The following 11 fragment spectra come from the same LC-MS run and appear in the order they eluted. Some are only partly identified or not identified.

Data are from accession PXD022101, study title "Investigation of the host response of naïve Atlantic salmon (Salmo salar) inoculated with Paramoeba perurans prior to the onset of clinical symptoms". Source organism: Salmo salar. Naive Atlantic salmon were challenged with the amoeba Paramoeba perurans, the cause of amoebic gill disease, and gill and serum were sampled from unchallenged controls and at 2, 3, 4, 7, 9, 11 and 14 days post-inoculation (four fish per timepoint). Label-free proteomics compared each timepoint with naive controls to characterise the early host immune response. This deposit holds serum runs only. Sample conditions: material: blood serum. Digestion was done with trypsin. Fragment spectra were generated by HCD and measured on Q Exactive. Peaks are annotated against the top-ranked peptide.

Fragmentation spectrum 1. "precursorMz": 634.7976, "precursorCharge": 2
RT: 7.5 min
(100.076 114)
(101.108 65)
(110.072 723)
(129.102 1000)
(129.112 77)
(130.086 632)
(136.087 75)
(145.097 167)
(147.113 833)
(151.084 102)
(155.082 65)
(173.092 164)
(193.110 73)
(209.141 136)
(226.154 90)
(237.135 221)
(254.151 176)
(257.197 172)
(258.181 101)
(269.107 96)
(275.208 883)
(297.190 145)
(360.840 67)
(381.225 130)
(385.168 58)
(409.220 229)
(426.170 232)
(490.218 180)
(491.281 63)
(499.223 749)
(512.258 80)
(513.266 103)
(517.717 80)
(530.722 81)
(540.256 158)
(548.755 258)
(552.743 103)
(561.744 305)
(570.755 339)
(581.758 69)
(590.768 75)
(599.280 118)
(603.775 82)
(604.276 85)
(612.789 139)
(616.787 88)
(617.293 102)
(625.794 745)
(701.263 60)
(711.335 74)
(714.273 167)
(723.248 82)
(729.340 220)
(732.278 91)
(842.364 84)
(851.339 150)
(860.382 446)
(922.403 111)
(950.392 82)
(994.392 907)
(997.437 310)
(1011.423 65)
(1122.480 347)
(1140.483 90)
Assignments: 147.113 y1 +K | 275.208 y2 +K | 513.266 y4 +TD(na) | 729.340 y6 +SE | 860.382 y7 +M | 997.437 y8 +H | 499.223 y8^2 | 548.755 y9^2 +V | 599.280 y10^2 +T | 173.092 b2 +AT | 409.220 b4 +VH | 540.256 b5 +M | 994.392 b9 | 1122.480 b10 +K | 561.744 b10^2 | 129.102 y1-18 | 130.086 y1-17 | 257.197 y2-18 | 258.181 y2-17 | 711.335 y6-18 | 842.364 y7-18 | 490.218 y8-18^2 | 590.768 y10-17^2 | 155.082 b2-18 | 254.151 b3-18 | 552.743 b10-18^2 | 145.097 a2 | 381.225 a4 | 625.794 precursor-18^2 | 209.141 int(VH-28) | 237.135 int(VH) | 269.107 int(HM) | 101.108 Imm-K | 110.072 Imm-H
Matches:
1) ATVHMSETDKK, carrying a sodium ion in place of a proton (+21.982 Da) at an undetermined site - high, 90%
Protein: Kininogen (LOC106584303, A0A1S3PBB7) | Measured neutral mass: 1267.581 Da

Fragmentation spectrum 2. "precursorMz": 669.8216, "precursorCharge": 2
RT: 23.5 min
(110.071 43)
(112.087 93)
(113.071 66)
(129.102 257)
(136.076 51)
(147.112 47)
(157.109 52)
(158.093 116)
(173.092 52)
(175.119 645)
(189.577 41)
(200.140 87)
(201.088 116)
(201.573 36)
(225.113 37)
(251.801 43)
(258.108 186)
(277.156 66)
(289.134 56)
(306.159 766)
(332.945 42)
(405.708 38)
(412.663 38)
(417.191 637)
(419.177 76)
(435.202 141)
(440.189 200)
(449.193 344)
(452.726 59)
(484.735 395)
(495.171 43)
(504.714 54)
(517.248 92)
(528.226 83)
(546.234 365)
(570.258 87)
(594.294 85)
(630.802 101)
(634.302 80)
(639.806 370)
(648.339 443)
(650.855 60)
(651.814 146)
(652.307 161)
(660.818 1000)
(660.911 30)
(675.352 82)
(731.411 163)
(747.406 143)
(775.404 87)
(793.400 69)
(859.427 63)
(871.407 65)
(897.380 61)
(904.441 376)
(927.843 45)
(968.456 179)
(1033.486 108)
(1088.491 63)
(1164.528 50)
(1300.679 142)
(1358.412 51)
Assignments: 175.119 y1 +R | 306.159 y2 +M | 435.202 y3 +E | 859.427 y7 | 570.258 y9^2 +IE(ca) | 634.302 y10^2 +K | 200.140 b2 +AK | 289.134 b5^2 +IE(ca)P | 775.404 b7 +VV | 904.441 b8 +E | 452.726 b8^2 | 1033.486 b9 +E | 517.248 b9^2 | 1164.528 b10 +M | 157.109 y1-18 | 158.093 y1-17 | 417.191 y3-18 | 546.234 y4-18 | 504.714 y8-18^2 | 747.406 a7 | 660.818 precursor-18^2 | 112.087 Imm-R-17
Matches:
1) AKIEPVVEEMR plus a calcium ion in place of two protons (+37.947 Da), site not determined - high, 90%
Measured neutral mass: 1337.629 Da

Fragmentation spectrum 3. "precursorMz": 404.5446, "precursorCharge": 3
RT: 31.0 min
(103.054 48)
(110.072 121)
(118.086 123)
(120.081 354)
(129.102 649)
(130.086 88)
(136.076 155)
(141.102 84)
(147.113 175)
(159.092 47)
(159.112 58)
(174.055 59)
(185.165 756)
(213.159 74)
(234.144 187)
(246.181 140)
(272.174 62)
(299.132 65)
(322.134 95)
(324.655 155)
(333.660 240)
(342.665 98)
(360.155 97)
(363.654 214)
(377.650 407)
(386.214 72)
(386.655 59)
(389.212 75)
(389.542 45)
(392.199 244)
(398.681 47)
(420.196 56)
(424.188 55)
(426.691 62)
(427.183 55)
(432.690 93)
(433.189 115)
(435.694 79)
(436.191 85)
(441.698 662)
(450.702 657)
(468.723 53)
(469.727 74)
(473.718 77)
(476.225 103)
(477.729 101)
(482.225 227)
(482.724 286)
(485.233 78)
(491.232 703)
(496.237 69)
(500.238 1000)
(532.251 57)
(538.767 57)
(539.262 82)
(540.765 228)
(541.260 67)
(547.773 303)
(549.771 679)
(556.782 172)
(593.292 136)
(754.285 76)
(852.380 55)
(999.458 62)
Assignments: 118.086 y1 +V | 246.181 y2 +K | 392.199 y7^2 | 999.458 y9 +SE | 500.238 y9^2 | 549.771 y10^2 +V | 213.159 b2 +LV | 754.285 b7 | 547.773 b10^2 +LVK | 491.232 y9-18^2 | 540.765 y10-18^2 | 541.260 y10-17^2 | 538.767 b10-18^2 | 539.262 b10-17^2 | 185.165 a2
Matches:
1) LVSESAELVKV and a calcium ion in place of two protons (+37.947 Da), position not fixed by the fragments - high, 90%
Measured neutral mass: 1210.612 Da

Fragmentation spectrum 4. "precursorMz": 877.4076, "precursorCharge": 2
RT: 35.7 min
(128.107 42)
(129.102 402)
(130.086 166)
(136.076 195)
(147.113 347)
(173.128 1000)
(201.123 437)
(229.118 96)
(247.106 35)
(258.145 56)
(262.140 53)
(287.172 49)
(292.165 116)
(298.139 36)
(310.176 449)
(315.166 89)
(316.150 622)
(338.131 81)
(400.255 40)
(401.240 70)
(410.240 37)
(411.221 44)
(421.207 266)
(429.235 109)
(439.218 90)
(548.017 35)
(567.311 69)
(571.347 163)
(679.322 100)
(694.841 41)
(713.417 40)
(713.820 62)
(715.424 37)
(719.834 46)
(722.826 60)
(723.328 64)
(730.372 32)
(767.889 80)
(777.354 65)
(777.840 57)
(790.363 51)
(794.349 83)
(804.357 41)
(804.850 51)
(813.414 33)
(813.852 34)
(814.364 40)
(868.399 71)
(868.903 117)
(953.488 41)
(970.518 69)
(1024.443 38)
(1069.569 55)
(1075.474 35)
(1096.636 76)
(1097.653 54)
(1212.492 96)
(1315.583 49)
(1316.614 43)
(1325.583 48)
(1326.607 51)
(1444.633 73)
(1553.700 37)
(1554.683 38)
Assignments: 147.113 y1 +K | 310.176 y2 +Y | 439.218 y3 +E | 567.311 y4 +K | 730.372 y5 +Y | 1075.474 y8 +DTE | 1212.492 y9 +D(na) | 1325.583 y10 +L | 719.834 y11^2 +L | 1553.700 y12 +D | 777.354 y12^2 | 201.123 b2 +SI | 316.150 b3 +D | 429.235 b4 +L | 679.322 b6 +LD(na) | 794.349 b7 +D | 1024.443 b9 +TE | 1315.583 b11 +YK | 1444.633 b12 +E | 722.826 b12^2 | 804.357 b13^2 +Y | 129.102 y1-18 | 130.086 y1-17 | 292.165 y2-18 | 421.207 y3-18 | 298.139 b3-18 | 411.221 b4-18 | 713.820 b12-18^2 | 173.128 a2 | 401.240 a4 | 868.399 precursor-18^2 | 868.903 precursor-17^2 | 229.118 int(ID) | 258.145 int(KE) | 136.076 Imm-Y | 723.328 b12^2 isotope
Matches:
1) SIDLLDDTEYKEYK, carrying a sodium ion in place of a proton (+21.982 Da) at an undetermined site - high, 90%
Measured neutral mass: 1752.801 Da

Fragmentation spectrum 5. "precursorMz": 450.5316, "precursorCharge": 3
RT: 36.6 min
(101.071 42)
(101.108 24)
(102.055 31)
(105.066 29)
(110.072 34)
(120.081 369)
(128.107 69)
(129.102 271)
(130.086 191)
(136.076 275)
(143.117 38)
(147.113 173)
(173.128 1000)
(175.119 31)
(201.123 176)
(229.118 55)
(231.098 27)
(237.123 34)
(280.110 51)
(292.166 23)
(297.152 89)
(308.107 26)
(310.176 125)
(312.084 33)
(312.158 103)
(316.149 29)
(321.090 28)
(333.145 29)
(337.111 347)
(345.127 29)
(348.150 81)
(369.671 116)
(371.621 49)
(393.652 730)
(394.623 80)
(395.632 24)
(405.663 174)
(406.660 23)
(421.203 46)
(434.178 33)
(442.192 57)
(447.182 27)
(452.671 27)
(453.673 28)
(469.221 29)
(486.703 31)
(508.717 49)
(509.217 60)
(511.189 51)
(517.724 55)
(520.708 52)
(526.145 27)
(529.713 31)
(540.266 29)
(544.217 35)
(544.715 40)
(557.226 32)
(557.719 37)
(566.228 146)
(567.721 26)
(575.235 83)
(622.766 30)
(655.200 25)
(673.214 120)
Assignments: 147.113 y1 +K | 310.176 y2 +Y | 540.266 y4 +TE | 517.724 y8^2 | 575.235 y9^2 +D | 201.123 b2 +SI | 316.149 b3 +D | 129.102 y1-18 | 130.086 y1-17 | 292.166 y2-18 | 421.203 y3-18 | 395.632 y6-18^2 | 508.717 y8-18^2 | 566.228 y9-18^2 | 622.766 y10-18^2 | 173.128 a2 | 229.118 int(ID) | 231.098 int(TE) | 101.108 Imm-K | 102.055 Imm-E | 136.076 Imm-Y | 509.217 y8-18^2 isotope
Matches:
1) SIDLLDDTEYK and a calcium ion in place of two protons (+37.947 Da), position not fixed by the fragments - high, 90%
Measured neutral mass: 1348.573 Da

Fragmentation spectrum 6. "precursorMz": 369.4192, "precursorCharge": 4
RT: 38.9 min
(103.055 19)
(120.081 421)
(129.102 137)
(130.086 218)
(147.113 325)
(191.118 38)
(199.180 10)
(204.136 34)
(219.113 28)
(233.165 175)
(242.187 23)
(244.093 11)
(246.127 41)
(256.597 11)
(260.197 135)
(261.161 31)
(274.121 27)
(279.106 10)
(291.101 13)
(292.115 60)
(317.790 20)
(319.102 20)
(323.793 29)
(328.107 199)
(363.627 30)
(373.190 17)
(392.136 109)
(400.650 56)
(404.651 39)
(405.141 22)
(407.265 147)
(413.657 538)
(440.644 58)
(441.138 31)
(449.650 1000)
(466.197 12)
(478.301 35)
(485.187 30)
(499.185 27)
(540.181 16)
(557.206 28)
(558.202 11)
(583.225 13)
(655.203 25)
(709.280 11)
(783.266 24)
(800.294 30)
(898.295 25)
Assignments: 147.113 y1 +K | 260.197 y2 +I | 407.265 y3 +F | 204.136 y3^2 | 478.301 y4 +A | 274.121 b2 +C(cam)L | 373.190 b3 +V | 540.181 b4 +E(ca) | 655.203 b5 +D | 783.266 b7 +AG | 898.295 b8 +D | 129.102 y1-18 | 130.086 y1-17 | 242.187 y2-18 | 246.127 a2 | 244.093 int(DAG) | 120.081 Imm-F
Matches:
1) C(cam)LVEDAGDVAFIK + a calcium ion in place of two protons (+37.947 Da) (site open) - high, 90%
Measured neutral mass: 1473.648 Da

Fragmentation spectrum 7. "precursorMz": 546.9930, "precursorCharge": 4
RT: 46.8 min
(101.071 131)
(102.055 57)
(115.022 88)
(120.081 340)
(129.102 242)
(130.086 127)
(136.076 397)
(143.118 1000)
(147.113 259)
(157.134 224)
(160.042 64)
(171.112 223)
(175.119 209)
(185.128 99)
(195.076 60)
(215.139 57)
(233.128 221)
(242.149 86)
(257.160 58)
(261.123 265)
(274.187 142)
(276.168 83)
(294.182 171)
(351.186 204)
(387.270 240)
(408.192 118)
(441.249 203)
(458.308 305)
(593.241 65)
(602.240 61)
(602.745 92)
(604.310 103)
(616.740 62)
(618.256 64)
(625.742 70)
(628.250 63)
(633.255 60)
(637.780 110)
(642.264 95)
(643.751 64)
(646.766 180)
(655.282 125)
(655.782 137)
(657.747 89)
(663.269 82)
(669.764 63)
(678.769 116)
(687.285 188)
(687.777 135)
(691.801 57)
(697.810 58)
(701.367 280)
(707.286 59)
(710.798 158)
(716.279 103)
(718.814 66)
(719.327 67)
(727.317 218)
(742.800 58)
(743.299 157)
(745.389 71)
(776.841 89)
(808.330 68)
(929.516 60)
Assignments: 147.113 y1 +K | 294.182 y2 +F | 441.249 y3 +F | 604.310 y4 +Y | 701.367 y5 +P | 351.186 y5^2 | 642.264 y10^2 | 691.801 y11^2 +V | 727.317 y12^2 +A | 776.841 y13^2 +V | 171.112 b2 +GL | 633.255 b6 | 129.102 y1-18 | 130.086 y1-17 | 718.814 y12-17^2 | 143.118 a2 | 233.128 int(PY-28) | 242.149 int(AVA) | 261.123 int(PY) | 408.192 int(PYF) | 101.071 Imm-Q | 102.055 Imm-E | 120.081 Imm-F | 136.076 Imm-Y
Matches:
1) GLEM(ox)DAVAVTEEGQPYFFK with a calcium ion in place of two protons (+37.947 Da) (unlocalised) - high, 90%
Protein: Hemopexin (hpxa, A0A1S3PQV6) | Measured neutral mass: 2183.943 Da

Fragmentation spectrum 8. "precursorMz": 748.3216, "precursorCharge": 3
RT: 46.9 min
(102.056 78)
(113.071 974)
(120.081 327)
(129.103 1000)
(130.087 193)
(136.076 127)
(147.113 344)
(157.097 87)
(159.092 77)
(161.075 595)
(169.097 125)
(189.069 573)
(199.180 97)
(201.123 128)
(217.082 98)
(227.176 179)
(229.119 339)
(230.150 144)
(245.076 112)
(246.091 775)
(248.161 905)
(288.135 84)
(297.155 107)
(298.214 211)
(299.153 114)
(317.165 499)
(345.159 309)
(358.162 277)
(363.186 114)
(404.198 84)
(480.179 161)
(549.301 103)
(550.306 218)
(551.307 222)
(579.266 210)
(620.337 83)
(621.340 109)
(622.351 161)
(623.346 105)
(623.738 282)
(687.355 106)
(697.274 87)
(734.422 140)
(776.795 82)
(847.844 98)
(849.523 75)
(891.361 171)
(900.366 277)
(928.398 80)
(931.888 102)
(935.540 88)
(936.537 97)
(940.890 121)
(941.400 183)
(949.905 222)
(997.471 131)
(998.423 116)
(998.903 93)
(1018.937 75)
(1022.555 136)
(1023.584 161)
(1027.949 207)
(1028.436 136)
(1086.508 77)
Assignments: 147.113 y1 +K | 248.161 y2 +T | 363.186 y3 +D | 579.266 y5 +SE | 997.471 y9 | 900.366 y17^2 | 949.905 y18^2 +V | 1027.949 y20^2 +GV | 189.069 b2 +GM | 246.091 b3 +G | 345.159 b4 +V | 129.103 y1-18 | 130.087 y1-17 | 230.150 y2-18 | 847.844 y16-18^2 | 891.361 y17-18^2 | 940.890 y18-18^2 | 941.400 y18-17^2 | 1018.937 y20-18^2 | 161.075 a2 | 317.165 a4 | 157.097 int(GV) | 201.123 int(IS) | 217.082 int(DT) | 245.076 int(ED) | 288.135 int(MGV) | 102.056 Imm-E | 120.081 Imm-F
Matches:
1) GMGVVSAFGDTADFSAISEDTK and a calcium ion in place of two protons (+37.947 Da), position not fixed by the fragments - low, 40%
Measured neutral mass: 2241.943 Da

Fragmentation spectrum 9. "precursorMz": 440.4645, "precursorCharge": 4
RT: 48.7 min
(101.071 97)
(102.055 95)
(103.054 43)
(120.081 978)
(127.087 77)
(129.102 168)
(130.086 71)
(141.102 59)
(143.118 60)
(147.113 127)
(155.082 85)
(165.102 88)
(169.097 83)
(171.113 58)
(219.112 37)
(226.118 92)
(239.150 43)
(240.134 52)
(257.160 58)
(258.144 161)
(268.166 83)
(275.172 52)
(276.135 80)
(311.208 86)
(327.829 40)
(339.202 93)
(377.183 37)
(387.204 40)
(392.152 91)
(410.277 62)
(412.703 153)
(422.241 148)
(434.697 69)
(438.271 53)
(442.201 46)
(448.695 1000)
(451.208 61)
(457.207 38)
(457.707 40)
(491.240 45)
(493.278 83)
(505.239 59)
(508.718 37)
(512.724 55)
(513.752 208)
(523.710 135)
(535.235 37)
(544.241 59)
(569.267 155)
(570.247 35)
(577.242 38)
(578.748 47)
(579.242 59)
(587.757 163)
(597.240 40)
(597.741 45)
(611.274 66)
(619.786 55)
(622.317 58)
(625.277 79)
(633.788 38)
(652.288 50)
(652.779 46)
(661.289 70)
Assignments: 147.113 y1 +K | 275.172 y2 +Q | 422.241 y3 +F | 493.278 y4 +A | 622.317 y5 +E | 508.718 y8^2 +D(ca)IQ | 544.241 y9^2 +A | 587.757 y10^2 +S | 661.289 y11^2 +F | 171.113 b2 +LG | 268.166 b3 +P | 339.202 b4 +A | 438.271 b5 +V | 129.102 y1-18 | 130.086 y1-17 | 257.160 y2-18 | 258.144 y2-17 | 535.235 y9-18^2 | 578.748 y10-18^2 | 579.242 y10-17^2 | 652.288 y11-18^2 | 652.779 y11-17^2 | 143.118 a2 | 311.208 a4 | 410.277 a5 | 226.118 int(GPA) | 101.071 Imm-Q | 102.055 Imm-E | 120.081 Imm-F
Matches:
1) LGPAVFSADIQEAFQK and a calcium ion in place of two protons (+37.947 Da), position not fixed by the fragments - high, 90%
Measured neutral mass: 1757.829 Da

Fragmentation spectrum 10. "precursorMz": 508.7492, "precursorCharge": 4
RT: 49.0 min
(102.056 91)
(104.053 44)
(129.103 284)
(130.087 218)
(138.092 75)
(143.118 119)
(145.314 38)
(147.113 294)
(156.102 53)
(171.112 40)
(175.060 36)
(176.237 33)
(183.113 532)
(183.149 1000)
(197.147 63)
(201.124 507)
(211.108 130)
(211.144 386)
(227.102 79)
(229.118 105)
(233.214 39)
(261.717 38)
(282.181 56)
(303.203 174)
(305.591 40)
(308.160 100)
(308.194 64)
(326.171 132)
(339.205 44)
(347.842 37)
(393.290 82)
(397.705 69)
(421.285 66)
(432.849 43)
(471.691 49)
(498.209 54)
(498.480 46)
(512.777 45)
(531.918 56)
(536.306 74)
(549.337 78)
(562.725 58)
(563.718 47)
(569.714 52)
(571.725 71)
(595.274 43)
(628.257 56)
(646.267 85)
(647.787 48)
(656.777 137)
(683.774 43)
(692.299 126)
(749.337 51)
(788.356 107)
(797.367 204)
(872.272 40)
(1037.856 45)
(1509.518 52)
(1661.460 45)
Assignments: 147.113 y1 +K | 303.203 y3 +GV | 471.691 y9^2 | 571.725 y11^2 +EA | 656.777 y13^2 +GI | 692.299 y14^2 +A | 797.367 y16^2 +PI | 229.118 b2 +EV | 326.171 b3 +P | 536.306 b5 +LP | 129.103 y1-18 | 130.087 y1-17 | 498.209 y10-18^2 | 562.725 y11-18^2 | 647.787 y13-18^2 | 788.356 y16-18^2 | 211.108 b2-18 | 308.160 b3-18 | 102.056 a1 | 201.124 a2 | 282.181 int(PIA) | 308.194 int(PLP) | 549.337 int(PLPIAG) | 104.053 Imm-M
Matches:
1) EVPLPIAGIEAGMC(cam)GPDGVK + a sodium ion in place of a proton (+21.982 Da) (site open) - high, 90%
Protein: Hemopexin (hpxb, A0A1S3MVQ2) | Measured neutral mass: 2030.968 Da

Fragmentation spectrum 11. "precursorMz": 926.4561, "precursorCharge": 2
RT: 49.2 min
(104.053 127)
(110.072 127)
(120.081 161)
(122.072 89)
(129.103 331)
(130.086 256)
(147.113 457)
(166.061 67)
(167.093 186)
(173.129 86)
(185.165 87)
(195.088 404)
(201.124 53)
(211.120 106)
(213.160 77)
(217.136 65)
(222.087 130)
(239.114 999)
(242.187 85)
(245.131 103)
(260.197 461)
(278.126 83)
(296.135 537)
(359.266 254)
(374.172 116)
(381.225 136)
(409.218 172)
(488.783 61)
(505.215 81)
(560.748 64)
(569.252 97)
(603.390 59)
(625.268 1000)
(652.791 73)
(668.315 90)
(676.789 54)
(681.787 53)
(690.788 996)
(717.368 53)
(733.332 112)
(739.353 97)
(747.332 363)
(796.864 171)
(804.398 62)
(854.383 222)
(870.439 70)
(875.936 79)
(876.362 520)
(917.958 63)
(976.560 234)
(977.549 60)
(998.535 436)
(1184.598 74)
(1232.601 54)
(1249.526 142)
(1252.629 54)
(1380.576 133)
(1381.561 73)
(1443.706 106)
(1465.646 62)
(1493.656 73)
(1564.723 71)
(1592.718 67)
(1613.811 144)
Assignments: 147.113 y1 +K | 260.197 y2 +L | 359.266 y3 +V | 603.390 y5 +MI | 976.560 y8 +PFE | 488.783 y8^2 | 1184.598 y10 +AD(na) | 1443.706 y12 +C(cam)V | 1613.811 y14 +GI | 875.936 y15^2 +H | 239.114 b2 +TH | 296.135 b3 +G | 409.218 b4 +I | 569.252 b5 +C(cam) | 668.315 b6 +V | 739.353 b7 +A | 876.362 b8 +D(na) | 560.748 b10^2 +PF | 1249.526 b11 +E | 625.268 b11^2 | 1380.576 b12 +M | 690.788 b12^2 | 1493.656 b13 +I | 747.332 b13^2 | 1592.718 b14 +V | 796.864 b14^2 | 129.103 y1-18 | 130.086 y1-17 | 242.187 y2-18 | 278.126 b3-18 | 681.787 b12-18^2 | 211.120 a2 | 381.225 a4 | 1564.723 a14 | 917.958 precursor-17^2 | 167.093 int(HG-28) | 185.165 int(IV-28) | 195.088 int(HG) | 213.160 int(IV) | 217.136 int(MI-28) | 245.131 int(MI) | 374.172 int(PFE) | 505.215 int(PFEM) | 717.368 int(PFEMIV) | 104.053 Imm-M | 110.072 Imm-H | 120.081 Imm-F
Matches:
1) THGIC(cam)VADPFEMIVLK, carrying a sodium ion in place of a proton (+21.982 Da) at an undetermined site - high, 90%
Measured neutral mass: 1850.898 Da